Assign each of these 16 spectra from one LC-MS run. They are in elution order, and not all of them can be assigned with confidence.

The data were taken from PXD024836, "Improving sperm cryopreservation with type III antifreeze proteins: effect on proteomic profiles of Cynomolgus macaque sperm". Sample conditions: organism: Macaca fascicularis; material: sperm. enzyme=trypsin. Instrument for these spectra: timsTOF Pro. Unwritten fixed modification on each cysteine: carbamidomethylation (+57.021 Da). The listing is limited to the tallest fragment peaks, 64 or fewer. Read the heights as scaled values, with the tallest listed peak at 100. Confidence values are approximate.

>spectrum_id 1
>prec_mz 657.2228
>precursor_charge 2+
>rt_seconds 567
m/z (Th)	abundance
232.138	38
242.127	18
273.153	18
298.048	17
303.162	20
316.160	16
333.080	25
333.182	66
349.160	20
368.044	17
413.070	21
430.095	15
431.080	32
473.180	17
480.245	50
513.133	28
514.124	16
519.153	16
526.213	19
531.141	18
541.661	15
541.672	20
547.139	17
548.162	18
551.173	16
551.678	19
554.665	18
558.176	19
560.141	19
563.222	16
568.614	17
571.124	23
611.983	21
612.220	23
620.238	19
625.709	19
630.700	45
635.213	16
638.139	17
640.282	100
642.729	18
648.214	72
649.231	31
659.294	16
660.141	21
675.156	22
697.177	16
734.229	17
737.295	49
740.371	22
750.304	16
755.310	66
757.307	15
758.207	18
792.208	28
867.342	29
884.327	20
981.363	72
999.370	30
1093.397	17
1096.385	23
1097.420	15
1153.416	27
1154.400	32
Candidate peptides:
1. CGDD[Dehydrated]EDCFTGR, 50%
2. CGDDED[Dehydrated]CFTGR, 25%
3. CGDDE[Dehydrated]DCFTGR, 15%
These differ only in where the modification sits.
Assignments under the best match: 640.28: y5, 648.21: precursor-H2O++, 981.36: y8, 333.18: y3, 755.31: y6, 480.25: y4, 737.30: y6-H2O, 232.14: y2, 867.34: y7-NH3, 1153.42: y10, 333.08: b3, 1096.39: y9, 316.16: y3-NH3, 430.10: b4

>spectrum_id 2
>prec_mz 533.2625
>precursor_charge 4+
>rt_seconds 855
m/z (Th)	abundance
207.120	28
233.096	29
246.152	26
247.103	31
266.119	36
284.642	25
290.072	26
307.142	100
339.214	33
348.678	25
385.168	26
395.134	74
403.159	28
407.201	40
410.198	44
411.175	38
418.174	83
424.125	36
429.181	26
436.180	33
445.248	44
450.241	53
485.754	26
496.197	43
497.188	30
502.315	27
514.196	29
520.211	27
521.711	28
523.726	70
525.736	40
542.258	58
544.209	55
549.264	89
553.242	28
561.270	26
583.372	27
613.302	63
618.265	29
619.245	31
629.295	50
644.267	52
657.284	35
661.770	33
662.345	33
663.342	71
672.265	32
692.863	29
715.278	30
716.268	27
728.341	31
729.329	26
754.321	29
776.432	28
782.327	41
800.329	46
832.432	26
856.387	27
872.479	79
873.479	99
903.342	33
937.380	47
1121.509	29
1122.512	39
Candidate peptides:
1. ALHQYN[Deamidated]QQHHPLLLECK, 85%
2. ALHQYNQ[Deamidated]QHHPLLLECK, 10%
These differ only in where the modification sits.
Assignments under the best match: 307.14: y2, 549.26: y4, 418.17: y3-H2O, 872.48: y7, 613.30: b5, 544.21: int HQYN[Deamidated], 450.24: b4, 1122.51: b9 isotope, 436.18: y3, 662.35: y5, 728.34: b6, 692.86: y11-H2O++, 1121.51: b9, 403.16: int LEC, 856.39: b7, 429.18: int HQY

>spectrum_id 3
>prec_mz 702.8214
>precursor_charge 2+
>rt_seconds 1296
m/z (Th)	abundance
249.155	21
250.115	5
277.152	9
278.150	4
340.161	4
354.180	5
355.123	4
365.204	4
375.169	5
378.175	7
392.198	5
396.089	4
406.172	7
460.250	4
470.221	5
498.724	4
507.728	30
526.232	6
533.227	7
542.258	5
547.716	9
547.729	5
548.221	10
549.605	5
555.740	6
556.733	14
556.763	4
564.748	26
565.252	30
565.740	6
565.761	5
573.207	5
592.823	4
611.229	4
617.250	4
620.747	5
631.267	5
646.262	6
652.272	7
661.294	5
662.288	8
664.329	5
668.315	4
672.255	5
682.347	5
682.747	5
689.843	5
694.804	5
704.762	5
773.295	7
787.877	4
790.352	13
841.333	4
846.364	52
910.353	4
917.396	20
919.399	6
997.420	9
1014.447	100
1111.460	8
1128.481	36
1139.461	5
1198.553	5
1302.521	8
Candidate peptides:
1. LYNPAGQQDQDR, 99%
Assignments: 1014.45: y9, 846.36: y7, 1128.48: y10, 507.73: y9++, 565.25: y10++ isotope, 564.75: y10++, 249.16: a2, 917.40: y8, 277.15: b2, 997.42: y9-NH3, 1111.46: y10-NH3, 533.23: y4, 555.74: y10-H2O++, 661.29: y5, 542.26: b5-NH3, 340.16: int NPAG, 498.72: y9-H2O++

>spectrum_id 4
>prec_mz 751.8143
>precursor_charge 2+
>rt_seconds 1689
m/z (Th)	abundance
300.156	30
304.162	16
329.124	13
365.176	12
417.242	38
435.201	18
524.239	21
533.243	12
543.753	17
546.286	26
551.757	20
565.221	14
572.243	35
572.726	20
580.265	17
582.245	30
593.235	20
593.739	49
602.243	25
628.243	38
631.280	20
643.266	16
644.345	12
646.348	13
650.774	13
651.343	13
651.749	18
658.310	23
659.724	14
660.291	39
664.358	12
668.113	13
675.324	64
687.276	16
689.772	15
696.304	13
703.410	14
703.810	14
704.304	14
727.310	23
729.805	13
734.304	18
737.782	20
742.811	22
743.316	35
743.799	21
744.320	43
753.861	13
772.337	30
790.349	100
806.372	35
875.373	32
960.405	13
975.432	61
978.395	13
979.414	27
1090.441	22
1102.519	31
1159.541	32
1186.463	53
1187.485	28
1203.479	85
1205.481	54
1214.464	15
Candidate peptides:
1. DAIN[Ammonia-loss]QGMDEELER, 45%
2. DAINQ[Ammonia-loss]GMDEELER, 30%
These differ only in where the modification sits.
Assignments under the best match: 790.35: y6, 1203.48: y10, 675.32: y5, 1186.46: y10-NH3, 593.74: y10-NH3++, 417.24: y3, 743.32: precursor-NH3++, 300.16: b3, 582.25: b6, 772.34: y6-H2O, 546.29: y4, 602.24: y10++, 658.31: y5-NH3, 742.81: precursor-H2O++, 593.24: y10-H2O++, 304.16: y2, 565.22: b6-NH3, 960.41: y8-H2O, 978.40: y8

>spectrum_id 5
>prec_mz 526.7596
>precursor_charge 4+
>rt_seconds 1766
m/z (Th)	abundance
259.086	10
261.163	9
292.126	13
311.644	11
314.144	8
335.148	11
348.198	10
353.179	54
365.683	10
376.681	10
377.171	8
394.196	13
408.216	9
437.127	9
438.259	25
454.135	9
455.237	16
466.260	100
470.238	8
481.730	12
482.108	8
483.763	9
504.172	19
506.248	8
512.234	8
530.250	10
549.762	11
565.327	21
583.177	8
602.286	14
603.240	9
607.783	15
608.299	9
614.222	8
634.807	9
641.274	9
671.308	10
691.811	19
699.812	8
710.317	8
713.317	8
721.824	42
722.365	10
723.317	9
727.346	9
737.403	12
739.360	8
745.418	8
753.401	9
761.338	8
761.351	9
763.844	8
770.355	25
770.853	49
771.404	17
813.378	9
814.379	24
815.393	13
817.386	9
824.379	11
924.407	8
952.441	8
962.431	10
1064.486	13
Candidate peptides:
1. QLE[Dehydrated]LVPTENERPIHMCR, 85%
Assignments: 466.26: b4, 353.18: b3, 721.82: y11++, 770.36: y12++, 565.33: b5, 549.76: y8++, 335.15: y2, 348.20: int PIH, 671.31: y10++, 813.38: y6, 761.35: y12-H2O++, 603.24: y4, 713.32: y11-NH3++, 952.44: y7-NH3, 745.42: b7-H2O

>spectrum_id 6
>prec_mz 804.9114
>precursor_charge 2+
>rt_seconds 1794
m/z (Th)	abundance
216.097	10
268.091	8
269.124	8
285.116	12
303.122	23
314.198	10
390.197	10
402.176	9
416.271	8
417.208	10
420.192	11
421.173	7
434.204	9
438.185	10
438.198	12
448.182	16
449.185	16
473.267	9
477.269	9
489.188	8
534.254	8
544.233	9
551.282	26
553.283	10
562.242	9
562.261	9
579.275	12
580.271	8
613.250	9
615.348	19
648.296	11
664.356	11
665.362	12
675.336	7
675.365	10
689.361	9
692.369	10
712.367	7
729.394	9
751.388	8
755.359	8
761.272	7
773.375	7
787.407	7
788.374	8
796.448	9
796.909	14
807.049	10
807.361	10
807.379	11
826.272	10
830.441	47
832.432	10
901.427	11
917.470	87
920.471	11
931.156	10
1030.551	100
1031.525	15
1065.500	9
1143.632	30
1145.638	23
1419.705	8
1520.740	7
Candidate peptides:
1. TNSYLLSTNAQLQR, 99%
Assignments: 1030.55: y9, 917.47: y8, 830.44: y7, 1143.63: y10, 303.12: b3, 615.35: y5, 448.18: b4-H2O, 285.12: b3-H2O, 579.28: b5, 664.36: a6, 216.10: b2, 692.37: b6, 1065.50: b10, 477.27: int SYLL, 562.24: b5-NH3, 729.39: y6, 675.34: b6-NH3, 712.37: y6-NH3

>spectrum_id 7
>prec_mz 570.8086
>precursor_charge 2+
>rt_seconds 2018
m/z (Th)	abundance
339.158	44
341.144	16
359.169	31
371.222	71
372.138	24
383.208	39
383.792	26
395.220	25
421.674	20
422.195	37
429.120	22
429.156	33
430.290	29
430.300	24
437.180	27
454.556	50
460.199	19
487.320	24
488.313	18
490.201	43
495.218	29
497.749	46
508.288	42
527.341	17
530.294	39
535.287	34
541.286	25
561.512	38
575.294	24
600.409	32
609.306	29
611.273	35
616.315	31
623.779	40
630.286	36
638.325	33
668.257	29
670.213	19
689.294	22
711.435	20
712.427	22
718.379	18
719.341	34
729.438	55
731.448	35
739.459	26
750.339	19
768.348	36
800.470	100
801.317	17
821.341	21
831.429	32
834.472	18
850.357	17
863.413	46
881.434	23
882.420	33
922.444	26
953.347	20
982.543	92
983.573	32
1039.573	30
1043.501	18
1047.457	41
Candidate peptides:
1. TGQ[Ammonia-loss]AAELGGLLK, 70%
Assignments: 800.47: y8, 982.54: y10, 729.44: y7, 863.41: b10-H2O, 768.35: b9, 600.41: y6, 1039.57: y11, 487.32: y5, 430.30: y4, 881.43: b10, 712.43: y7-NH3, 711.44: y7-H2O, 750.34: b9-H2O, 341.14: b4

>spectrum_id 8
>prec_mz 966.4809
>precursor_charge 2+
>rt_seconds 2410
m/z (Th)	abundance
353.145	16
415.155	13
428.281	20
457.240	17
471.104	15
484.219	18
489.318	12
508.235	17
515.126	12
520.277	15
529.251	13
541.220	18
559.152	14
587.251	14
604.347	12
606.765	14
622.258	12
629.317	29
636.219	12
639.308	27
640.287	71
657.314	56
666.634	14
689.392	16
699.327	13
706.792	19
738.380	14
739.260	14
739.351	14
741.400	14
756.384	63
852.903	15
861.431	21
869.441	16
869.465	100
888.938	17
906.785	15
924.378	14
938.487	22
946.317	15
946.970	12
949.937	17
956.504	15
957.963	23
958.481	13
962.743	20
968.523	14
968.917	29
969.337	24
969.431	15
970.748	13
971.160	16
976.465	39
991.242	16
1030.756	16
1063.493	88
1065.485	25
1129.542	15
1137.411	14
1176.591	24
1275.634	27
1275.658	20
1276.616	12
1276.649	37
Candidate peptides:
1. GVAENSVVISN[Deamidated]GDSNLSLR, 90%
Assignments: 869.47: b9, 1063.49: y10, 640.29: b7-NH3, 756.38: b8, 657.31: b7, 976.47: y9, 629.32: y12-H2O++, 639.31: b7-H2O, 1176.59: y11, 957.96: precursor-NH3++, 938.49: b10-H2O, 861.43: y8, 1275.66: y12, 541.22: b6-NH3, 689.39: y6, 956.50: b10, 852.90: y16++, 738.38: b8-H2O, 739.35: b8-NH3

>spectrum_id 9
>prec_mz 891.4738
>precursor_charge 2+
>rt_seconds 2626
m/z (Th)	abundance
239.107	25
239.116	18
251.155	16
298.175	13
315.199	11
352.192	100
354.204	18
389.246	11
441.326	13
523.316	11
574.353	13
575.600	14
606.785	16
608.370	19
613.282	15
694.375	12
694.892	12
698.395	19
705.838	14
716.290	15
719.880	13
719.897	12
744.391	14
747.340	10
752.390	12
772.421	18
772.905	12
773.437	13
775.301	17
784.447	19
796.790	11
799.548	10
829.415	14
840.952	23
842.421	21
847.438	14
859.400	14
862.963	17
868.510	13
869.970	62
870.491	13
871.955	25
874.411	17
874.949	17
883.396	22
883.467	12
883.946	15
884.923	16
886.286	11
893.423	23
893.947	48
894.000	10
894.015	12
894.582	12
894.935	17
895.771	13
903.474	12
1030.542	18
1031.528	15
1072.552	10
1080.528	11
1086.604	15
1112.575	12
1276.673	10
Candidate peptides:
1. THLPGFVEQAEALKAK[Carbamyl], 55%
2. THLPGFVEQAEALK[Carbamyl]AK, 35%
These differ only in where the modification sits.
Assignments under the best match: 352.19: b3, 840.95: y15++, 772.42: y14++, 239.12: b2, 1030.54: y9, 773.44: y7, 1112.58: y10-NH3, 752.39: b14-H2O++, 1080.53: b10, 389.25: y3, 1276.67: y11

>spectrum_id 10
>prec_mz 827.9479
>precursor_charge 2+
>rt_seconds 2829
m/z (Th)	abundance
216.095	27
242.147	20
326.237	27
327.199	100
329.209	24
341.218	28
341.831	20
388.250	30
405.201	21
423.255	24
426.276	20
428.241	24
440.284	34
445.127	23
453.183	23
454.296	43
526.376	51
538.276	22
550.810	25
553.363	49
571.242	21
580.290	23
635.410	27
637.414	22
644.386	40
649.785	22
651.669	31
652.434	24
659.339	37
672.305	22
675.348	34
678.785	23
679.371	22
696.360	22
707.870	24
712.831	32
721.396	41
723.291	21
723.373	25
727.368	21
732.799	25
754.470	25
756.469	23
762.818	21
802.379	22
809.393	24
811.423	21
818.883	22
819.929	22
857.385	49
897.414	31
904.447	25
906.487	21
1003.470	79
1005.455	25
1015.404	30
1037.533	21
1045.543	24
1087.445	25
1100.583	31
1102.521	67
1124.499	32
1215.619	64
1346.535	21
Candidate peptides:
1. VNILLVEN[Deamidated]DQQLQK, 15%
2. VNILLVENDQQ[Deamidated]LQK, 15%
3. VNILLVENDQ[Deamidated]QLQK, 10%
These differ only in where the modification sits.
Assignments under the best match: 327.20: b3, 1003.47: y8, 1102.52: y9, 1215.62: y10, 857.39: y7-NH3, 553.36: b5, 454.30: int NILL, 721.40: y12++, 440.28: b4, 388.25: y3, 341.22: int NIL, 635.41: b6-NH3, 423.26: b4-NH3, 652.43: b6

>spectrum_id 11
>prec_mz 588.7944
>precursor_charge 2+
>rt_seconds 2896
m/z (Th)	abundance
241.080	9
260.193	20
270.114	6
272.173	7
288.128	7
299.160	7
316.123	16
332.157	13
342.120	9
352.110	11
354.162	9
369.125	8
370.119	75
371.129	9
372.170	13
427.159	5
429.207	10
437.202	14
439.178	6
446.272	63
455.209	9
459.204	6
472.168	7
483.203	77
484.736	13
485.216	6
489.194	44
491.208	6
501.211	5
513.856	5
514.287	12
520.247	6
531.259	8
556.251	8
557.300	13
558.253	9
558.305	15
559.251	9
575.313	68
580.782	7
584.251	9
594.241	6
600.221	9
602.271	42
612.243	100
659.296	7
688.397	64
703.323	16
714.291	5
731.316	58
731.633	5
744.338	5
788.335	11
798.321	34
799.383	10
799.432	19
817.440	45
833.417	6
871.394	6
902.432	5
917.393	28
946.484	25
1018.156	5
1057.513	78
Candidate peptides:
1. FT[Dehydrated]EEIEWLK, 85%
Assignments: 575.31: y4, 688.40: y5, 446.27: y3, 731.32: b6, 817.44: y6, 489.19: b4, 602.27: b5, 917.39: b7, 946.48: y7, 260.19: y2, 799.43: y6-H2O, 703.32: a6, 316.12: int EW, 332.16: a3, 372.17: int EEI, 557.30: y4-H2O, 429.21: int IEW, 354.16: int EEI-H2O, 455.21: int T[Dehydrated]EEI, 558.25: int EIEW, 501.21: int EEIE

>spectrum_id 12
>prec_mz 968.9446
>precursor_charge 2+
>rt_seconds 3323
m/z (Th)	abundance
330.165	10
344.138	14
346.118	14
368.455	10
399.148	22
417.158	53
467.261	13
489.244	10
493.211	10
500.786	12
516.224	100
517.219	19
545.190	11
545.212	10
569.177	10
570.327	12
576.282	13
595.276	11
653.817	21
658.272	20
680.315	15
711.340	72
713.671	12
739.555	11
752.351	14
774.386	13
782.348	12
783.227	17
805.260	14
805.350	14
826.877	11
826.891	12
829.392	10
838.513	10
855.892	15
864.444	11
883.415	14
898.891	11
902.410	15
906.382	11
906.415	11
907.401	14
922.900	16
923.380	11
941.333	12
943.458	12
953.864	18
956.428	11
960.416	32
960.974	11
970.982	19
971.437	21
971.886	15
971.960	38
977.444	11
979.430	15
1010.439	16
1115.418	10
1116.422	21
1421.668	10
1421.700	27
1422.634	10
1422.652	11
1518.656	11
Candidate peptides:
1. DATEVPFSIATDNLQCR, 85%
Assignments: 516.22: b5, 711.34: y12++, 417.16: b4, 960.42: y8-NH3, 1421.70: y12, 399.15: b4-H2O, 653.82: y11-H2O++, 805.35: y6, 752.35: y13-NH3++, 576.28: y4, 595.28: b6-H2O, 977.44: y8, 906.42: y7, 330.17: int TEV

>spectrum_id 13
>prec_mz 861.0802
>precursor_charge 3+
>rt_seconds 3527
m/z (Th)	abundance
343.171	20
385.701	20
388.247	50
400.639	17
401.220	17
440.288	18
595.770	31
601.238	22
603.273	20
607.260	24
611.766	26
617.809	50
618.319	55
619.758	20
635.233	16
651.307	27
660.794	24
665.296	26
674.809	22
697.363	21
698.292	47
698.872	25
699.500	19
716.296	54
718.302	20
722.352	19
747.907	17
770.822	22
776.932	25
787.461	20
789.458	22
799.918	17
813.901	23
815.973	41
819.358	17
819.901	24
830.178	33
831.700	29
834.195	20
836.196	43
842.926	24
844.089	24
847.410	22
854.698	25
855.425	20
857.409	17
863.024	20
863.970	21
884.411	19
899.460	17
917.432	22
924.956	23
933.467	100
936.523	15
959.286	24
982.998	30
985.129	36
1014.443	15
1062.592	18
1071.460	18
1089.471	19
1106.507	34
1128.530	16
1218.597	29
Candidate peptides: no confident match

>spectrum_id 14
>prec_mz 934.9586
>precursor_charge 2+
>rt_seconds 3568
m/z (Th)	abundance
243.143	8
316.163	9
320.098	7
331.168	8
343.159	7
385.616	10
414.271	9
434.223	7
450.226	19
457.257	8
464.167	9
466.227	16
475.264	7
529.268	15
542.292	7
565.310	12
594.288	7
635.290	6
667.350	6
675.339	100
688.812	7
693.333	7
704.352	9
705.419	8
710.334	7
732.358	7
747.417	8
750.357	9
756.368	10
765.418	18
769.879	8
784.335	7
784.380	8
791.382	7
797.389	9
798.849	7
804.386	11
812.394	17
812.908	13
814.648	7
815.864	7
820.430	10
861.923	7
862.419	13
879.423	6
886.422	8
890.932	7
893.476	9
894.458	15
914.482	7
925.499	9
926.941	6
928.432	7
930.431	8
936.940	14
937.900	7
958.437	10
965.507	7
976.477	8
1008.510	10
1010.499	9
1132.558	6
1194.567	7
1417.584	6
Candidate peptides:
1. TNHLVTVEGGWPQFGVGA, 90%
Assignments: 675.34: y7, 450.23: y5, 765.42: b7, 812.39: b15++, 466.23: b4, 894.46: b8, 529.27: int PQFGV, 862.42: b16++ isotope, 565.31: b5, 1008.51: b10, 958.44: y10-NH3, 747.42: b7-H2O, 861.92: b16++, 343.16: int VEGG, 710.33: b13++, 1194.57: b11

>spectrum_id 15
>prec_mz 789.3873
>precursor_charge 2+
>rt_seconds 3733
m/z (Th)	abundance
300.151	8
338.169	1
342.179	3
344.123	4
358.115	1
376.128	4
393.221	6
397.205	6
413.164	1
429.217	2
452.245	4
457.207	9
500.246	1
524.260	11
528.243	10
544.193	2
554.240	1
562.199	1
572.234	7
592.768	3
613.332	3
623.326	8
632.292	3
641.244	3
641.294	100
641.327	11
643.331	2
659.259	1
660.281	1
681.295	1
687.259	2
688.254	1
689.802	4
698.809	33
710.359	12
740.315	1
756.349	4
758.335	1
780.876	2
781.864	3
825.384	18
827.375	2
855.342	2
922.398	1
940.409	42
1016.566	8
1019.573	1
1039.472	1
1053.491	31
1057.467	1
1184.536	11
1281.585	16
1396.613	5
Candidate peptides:
1. CNTWPVAISMLASK, 60%
Assignments: 1016.57: y10, 376.13: b3, 641.24: b5-H2O, 544.19: b4-H2O, 780.88: precursor-NH3++, 358.12: b3-H2O, 659.26: b5, 740.32: b6-H2O, 758.34: b6, 562.20: b4

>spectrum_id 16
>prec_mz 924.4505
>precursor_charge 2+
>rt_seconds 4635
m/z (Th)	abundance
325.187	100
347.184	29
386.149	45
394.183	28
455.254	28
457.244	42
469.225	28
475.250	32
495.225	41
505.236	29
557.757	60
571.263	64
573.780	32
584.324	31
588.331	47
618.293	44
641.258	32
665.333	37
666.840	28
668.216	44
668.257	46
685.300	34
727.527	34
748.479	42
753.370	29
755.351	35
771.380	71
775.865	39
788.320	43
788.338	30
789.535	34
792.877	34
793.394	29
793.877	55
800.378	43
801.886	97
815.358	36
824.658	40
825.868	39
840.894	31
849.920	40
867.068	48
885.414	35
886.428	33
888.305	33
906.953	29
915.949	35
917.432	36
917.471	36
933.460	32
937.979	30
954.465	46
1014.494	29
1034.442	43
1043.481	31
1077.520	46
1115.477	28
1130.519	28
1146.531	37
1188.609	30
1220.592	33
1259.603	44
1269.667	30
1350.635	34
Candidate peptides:
1. EDVLNSLNNNFLQTLN, 85%
Assignments: 771.38: b7, 571.26: b5, 588.33: y5, 1077.52: y9, 1259.60: y11-H2O, 457.24: y4-H2O, 885.41: b8, 915.95: precursor-NH3++, 475.25: y4, 641.26: b6-NH3, 347.18: y3, 753.37: b7-H2O